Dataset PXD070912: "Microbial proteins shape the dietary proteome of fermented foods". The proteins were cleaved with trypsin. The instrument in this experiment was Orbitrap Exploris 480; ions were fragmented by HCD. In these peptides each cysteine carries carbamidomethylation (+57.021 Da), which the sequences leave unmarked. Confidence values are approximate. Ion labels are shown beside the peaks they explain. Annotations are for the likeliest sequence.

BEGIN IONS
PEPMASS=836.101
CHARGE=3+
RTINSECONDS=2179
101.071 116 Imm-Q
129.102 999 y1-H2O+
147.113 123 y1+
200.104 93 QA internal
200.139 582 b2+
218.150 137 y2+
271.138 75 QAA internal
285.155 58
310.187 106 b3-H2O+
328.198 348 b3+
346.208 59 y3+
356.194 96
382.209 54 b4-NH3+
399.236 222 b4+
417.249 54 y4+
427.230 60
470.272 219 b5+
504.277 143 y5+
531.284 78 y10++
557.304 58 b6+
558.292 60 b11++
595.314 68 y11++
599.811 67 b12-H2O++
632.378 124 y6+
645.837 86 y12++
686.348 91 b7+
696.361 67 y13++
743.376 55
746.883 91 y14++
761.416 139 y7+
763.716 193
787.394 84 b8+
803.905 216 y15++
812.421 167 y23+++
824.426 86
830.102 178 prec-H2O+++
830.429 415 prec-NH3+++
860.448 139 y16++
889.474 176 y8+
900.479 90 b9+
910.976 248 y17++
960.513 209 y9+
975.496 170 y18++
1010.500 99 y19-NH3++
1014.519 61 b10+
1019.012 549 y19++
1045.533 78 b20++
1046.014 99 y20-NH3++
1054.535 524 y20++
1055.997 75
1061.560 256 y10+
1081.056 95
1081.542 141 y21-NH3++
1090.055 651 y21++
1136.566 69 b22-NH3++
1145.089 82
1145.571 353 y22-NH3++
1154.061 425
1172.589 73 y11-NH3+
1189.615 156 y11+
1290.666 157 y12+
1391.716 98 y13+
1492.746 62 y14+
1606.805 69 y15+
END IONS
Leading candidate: AKQAASETLNTTTQTAQEKSAQAK (firm)
Chemical formula: C102H176N32O41
Calculated monoisotopic mass: 2505.2671 Da
Share of listed intensity explained: 89%
Bond coverage: 23 of 23
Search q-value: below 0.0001
Precursor neutral mass: 2505.281 Da
Residues the ladder does not order: none